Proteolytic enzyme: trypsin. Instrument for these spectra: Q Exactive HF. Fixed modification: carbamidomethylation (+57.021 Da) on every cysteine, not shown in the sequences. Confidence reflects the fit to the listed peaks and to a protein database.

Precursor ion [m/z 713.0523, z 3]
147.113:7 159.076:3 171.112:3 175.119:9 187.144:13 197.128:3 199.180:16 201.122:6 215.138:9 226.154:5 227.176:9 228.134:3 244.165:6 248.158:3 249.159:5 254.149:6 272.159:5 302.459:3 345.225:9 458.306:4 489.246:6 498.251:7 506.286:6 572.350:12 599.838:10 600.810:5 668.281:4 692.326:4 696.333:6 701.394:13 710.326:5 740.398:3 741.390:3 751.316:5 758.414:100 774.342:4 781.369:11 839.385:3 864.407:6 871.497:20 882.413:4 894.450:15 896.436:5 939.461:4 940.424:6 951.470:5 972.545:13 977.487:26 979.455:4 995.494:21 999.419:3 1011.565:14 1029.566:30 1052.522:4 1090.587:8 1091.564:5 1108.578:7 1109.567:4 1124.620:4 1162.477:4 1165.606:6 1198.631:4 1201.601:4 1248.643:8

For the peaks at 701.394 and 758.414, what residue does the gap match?
The gap equals 57.020 and corresponds to glycine (G), which has a residue mass of 57.021.

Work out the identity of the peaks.
mz,ion
758.414,y7
1029.566,y10
977.487,b9-18
995.494,b9
871.497,y8
199.180,a2
894.450,b8
1011.565,y10-18
187.144,internal-LT-28
972.545,y9
701.394,y6
572.350,y5
781.369,b7
215.138,internal-LT
345.225,y3
175.119,y1
227.176,b2
1248.643,b12-18
498.251,b9^2
1108.578,b10
254.149,internal-TIG-18
489.246,b9-18^2
1165.606,b11
506.286,y10-18^2
710.326,b6
272.159,internal-TIG
458.306,y4
740.398,y7-18
171.112,internal-IG
228.134,internal-NI
741.390,y7-17
159.076,internal-GT
197.128,internal-LT-18

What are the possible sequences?
1. LLADHCALTIGTLGENIGLR (confidence 99%)